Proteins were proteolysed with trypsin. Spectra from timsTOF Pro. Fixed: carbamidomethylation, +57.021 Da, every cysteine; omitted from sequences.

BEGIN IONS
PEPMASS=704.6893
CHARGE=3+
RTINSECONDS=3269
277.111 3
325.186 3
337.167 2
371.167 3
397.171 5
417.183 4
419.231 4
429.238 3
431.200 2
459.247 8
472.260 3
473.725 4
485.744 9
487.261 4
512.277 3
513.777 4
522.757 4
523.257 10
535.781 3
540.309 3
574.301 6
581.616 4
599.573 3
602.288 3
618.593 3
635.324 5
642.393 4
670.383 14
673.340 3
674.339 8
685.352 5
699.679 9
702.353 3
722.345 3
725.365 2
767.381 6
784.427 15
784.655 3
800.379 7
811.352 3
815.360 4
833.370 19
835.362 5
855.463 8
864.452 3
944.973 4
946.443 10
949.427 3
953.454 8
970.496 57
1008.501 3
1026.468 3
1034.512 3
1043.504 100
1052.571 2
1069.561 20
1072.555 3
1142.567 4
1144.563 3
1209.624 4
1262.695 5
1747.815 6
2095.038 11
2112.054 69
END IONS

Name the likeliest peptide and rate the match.
AVRETLNADVPLCVDHFR
Posterior probability: 99%

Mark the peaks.
* 337.17 = y5(2+)
* 417.18 = y6(2+)
* 419.23 = b8-H2O(2+)
* 459.25 = y3
* 473.73 = y7(2+)
* 485.74 = b9(2+)
* 642.39 = a6
* 670.38 = b6
* 673.34 = y5
* 784.43 = b7
* 815.36 = y6-H2O
* 833.37 = y6
* 855.46 = b8
* 946.44 = y7
* 953.45 = b9-NH3
* 970.50 = b9
* 1026.47 = y8-NH3
* 1043.50 = y8
* 1069.56 = b10
* 1142.57 = y9
* 2112.05 = precursor

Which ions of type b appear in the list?
b6, b7, b8, b9 and b10.

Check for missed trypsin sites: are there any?
1, C-terminal to R3.

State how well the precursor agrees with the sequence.
The expected m/z is 704.6933, making the error -5.7 ppm.